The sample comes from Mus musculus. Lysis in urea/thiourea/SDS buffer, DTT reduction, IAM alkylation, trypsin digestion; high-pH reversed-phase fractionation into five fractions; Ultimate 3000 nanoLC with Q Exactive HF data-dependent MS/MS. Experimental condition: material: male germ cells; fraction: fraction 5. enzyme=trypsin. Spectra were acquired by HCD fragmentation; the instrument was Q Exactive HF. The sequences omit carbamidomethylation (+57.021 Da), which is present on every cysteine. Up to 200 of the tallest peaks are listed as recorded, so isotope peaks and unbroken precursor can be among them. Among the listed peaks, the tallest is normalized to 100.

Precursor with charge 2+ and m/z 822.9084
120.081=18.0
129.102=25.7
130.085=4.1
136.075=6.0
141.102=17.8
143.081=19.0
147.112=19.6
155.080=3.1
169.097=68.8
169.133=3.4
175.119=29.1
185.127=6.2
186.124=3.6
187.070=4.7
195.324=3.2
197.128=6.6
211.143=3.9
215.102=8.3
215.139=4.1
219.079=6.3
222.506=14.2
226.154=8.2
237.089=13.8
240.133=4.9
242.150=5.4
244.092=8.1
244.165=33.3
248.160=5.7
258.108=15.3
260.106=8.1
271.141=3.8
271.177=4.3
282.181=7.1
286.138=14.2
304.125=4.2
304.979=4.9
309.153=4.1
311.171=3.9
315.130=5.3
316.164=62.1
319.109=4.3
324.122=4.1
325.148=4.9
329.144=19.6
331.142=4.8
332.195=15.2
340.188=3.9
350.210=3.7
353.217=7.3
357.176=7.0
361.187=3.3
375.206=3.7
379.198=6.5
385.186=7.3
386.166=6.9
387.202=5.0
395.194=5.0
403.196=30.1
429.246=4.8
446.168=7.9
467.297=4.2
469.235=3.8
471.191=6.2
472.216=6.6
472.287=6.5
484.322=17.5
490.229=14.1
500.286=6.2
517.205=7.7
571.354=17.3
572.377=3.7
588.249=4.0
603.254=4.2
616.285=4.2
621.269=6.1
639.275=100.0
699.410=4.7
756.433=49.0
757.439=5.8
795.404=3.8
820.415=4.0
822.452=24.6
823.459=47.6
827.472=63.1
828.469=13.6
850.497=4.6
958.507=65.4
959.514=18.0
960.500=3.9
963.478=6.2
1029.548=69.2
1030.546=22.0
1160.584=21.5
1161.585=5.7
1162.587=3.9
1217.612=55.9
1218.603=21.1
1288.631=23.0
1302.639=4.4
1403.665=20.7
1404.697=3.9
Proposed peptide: AAVDAGMAMAGQSPVLR
Confidence in the match: 99%
Mass error: -6.1 ppm
Share of listed intensity explained: 41%
Cleavages seen: 13 of 16
Protein match: Polypyrimidine tract-binding protein 1 (Ptbp1, P17225)
Location: 168-184
Observed mass: 1643.802 Da
Peptide ends: one end was not made by the enzyme
Fragment ions: 1029.548 y10 | 958.507 y9 | 827.472 y8 | 1217.612 y12 | 756.433 y7 | 175.119 y1 | 1288.631 y13 | 1030.546 y10 iso1 | 1160.584 y11 | 1403.665 y14 | 143.081 b2 | 959.514 y9 iso1 | 484.322 y4 | 571.354 y5 | 286.138 AVD internal | 828.469 y8 iso1 | 244.092 DAG internal | 260.106 AGM internal | 357.176 b4 | 757.439 y7 iso1 | 1161.585 y11 iso1 | 242.150 b3 | 331.142 AGMA internal | 699.410 y6 | 271.177 y2-NH3 | 467.297 y4-NH3 | 1162.587 y11 iso2